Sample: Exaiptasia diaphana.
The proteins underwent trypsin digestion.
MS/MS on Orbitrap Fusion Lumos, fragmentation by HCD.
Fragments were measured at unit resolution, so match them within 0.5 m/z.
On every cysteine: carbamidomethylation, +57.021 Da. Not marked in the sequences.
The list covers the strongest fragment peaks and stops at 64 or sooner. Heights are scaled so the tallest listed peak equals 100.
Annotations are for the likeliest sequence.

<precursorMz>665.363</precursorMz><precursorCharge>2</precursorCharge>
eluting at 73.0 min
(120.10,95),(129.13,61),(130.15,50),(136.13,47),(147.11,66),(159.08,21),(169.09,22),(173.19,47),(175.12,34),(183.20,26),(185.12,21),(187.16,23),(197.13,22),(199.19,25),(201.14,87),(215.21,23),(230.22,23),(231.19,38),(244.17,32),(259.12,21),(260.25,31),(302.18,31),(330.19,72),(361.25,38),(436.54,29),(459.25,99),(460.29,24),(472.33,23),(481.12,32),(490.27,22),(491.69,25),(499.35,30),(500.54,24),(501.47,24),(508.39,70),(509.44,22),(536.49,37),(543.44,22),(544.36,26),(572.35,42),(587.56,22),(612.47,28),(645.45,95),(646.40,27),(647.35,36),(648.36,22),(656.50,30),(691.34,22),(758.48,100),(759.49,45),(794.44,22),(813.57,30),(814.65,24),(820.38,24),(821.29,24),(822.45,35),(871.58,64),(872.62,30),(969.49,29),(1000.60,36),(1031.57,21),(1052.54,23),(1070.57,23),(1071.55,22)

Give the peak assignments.
y1 (147.11), y2 (260.25), y3 (361.25), y4 (508.39), y5 (645.45), y6 (758.48), y7 (871.58), y7++ (436.54), y8 (1000.60), y9++ (536.49), b2 (259.12), b3 (330.19), b4 (459.25), b5 (572.35), b7 (822.45), b8 (969.49), b9 (1070.57), y1-H2O (129.13), y4-H2O (490.27), b9-H2O (1052.54), a2 (231.19), a3 (302.18), a5 (544.36), a7 (794.44), precursor-H2O++ (656.50), imm. F (120.10), b4 13C (460.29), y4 13C (509.44), y5 13C (646.40), y6 13C (759.49), y7 13C (872.62)

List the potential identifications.
(pyro)-QFAEILHFTLK
Certainty: confident